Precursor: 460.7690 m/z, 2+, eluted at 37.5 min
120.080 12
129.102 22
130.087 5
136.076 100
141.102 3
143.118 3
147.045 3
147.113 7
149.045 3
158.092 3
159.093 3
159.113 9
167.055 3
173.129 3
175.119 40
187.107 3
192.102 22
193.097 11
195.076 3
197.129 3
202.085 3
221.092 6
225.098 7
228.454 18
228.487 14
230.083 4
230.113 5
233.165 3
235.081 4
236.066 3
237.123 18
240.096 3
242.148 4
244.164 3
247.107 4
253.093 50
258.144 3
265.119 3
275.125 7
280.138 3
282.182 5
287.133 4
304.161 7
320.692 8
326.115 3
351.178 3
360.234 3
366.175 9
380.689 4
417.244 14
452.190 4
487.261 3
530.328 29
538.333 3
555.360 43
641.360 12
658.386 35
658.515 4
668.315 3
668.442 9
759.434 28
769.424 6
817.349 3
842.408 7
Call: DHIPALVR
Match confidence: medium, 80%
Close rivals: other (very low, 20%)
Observed mass: 919.523 Da
Explained peaks:
120.080 12 ?
129.102 22 ?
130.087 5 ?
136.076 100 ?
141.102 3 ?
143.118 3 ?
147.045 3 ?
147.113 7 ?
149.045 3 ?
158.092 3 y1-NH3
159.093 3 ?
159.113 9 ?
167.055 3 ?
173.129 3 ?
175.119 40 y1
187.107 3 ?
192.102 22 ?
193.097 11 ?
195.076 3 ?
197.129 3 ?
202.085 3 ?
221.092 6 ?
225.098 7 a2
228.454 18 ?
228.487 14 ?
230.083 4 ?
230.113 5 ?
233.165 3 ?
235.081 4 b2-H2O
236.066 3 ?
237.123 18 ?
240.096 3 ?
242.148 4 ?
244.164 3 ?
247.107 4 ?
253.093 50 b2
258.144 3 ?
265.119 3 ?
275.125 7 ?
280.138 3 ?
282.182 5 int. IPA
287.133 4 ?
304.161 7 ?
320.692 8 ?
326.115 3 ?
351.178 3 ?
360.234 3 ?
366.175 9 b3
380.689 4 ?
417.244 14 ?
452.190 4 ?
487.261 3 ?
530.328 29 ?
538.333 3 y5-NH3
555.360 43 y5
641.360 12 ?
658.386 35 ?
658.515 4 ?
668.315 3 ?
668.442 9 y6
759.434 28 ?
769.424 6 ?
817.349 3 ?
842.408 7 ?

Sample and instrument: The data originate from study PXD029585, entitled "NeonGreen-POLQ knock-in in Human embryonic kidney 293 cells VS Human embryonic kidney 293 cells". The sample derives from Homo sapiens. Conditions of this sample: strain: HEK-293T; material: nuclear extract; extract: mNeonGreen-Trap immunoprecipitation. enzyme=trypsin. MS2 spectra: HCD, acquired on Orbitrap Exploris 480.